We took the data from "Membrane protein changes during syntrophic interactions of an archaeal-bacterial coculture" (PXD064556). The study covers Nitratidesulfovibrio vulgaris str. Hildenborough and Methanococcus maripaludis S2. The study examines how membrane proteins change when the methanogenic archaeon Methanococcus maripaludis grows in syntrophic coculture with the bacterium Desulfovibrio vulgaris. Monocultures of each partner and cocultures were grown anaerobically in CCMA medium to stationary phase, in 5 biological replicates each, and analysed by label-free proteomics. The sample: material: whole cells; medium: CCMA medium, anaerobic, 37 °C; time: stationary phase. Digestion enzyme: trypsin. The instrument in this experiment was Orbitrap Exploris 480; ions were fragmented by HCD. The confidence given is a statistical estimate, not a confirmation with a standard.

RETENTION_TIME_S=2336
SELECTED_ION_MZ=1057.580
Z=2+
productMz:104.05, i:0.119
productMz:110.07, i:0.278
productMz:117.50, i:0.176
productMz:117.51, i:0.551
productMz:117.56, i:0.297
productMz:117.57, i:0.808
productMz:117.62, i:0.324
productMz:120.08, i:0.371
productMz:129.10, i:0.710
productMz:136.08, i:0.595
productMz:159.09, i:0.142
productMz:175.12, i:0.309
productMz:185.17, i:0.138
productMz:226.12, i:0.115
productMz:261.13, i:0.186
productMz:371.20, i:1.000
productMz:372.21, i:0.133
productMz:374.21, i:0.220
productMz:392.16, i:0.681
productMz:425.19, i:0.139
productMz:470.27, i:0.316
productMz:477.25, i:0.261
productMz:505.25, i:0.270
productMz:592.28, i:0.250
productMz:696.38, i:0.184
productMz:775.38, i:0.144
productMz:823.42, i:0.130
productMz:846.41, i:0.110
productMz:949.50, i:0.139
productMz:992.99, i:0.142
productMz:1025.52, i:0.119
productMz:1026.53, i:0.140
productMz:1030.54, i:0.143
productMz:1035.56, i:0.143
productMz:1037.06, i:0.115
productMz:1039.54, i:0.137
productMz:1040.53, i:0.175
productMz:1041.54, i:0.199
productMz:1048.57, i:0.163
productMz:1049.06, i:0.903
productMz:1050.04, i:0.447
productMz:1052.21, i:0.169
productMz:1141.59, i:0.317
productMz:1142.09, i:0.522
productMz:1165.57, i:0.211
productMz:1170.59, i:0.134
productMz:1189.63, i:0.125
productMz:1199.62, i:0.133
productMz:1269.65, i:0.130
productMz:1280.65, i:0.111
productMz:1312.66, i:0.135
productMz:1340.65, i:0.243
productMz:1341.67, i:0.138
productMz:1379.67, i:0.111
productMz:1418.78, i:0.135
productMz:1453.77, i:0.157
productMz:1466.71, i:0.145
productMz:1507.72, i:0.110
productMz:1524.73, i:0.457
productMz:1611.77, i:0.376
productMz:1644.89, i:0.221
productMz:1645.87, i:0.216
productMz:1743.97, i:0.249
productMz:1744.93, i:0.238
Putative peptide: RVDVPEQYAVANAIGAALTR, uncertain
Ions assigned:
m/z 175.12: y1
m/z 1418.78: y14
m/z 1644.89: y16
m/z 371.20: b3
m/z 470.27: b4
m/z 696.38: b6
m/z 1040.53: b9-18
m/z 1048.57: precursor-18^2
m/z 1049.06: precursor-17^2
m/z 136.08: Imm-Y
m/z 1041.54: b9-18 13C